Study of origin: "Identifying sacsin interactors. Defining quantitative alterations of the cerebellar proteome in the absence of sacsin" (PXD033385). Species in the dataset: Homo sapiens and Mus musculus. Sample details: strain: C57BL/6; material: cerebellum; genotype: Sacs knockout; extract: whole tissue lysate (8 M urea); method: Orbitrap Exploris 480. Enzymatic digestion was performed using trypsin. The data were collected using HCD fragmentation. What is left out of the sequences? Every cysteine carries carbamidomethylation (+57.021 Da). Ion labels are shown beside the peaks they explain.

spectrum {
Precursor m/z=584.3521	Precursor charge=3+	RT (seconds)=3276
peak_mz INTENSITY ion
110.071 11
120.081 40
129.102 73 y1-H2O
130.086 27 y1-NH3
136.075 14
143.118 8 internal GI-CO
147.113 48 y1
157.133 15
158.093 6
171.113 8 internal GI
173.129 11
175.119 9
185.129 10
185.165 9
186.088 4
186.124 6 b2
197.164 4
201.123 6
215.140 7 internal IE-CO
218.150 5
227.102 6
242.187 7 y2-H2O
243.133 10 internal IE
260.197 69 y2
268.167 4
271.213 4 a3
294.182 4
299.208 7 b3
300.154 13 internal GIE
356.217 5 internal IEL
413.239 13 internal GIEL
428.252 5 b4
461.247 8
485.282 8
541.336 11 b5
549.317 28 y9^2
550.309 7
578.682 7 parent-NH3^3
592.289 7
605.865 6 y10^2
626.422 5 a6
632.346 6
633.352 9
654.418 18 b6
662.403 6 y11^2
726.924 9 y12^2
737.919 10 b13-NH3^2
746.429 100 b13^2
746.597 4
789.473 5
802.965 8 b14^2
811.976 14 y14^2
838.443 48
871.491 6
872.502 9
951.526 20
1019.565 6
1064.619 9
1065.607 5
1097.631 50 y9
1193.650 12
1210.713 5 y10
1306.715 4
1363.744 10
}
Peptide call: KGIELIPQVRIEDLK
Match confidence: almost certain, 99%
Precursor mass error: -0.5 ppm; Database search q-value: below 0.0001; Neutral mass: 1750.034 Da; Residues whose order the peaks leave open: P7-D13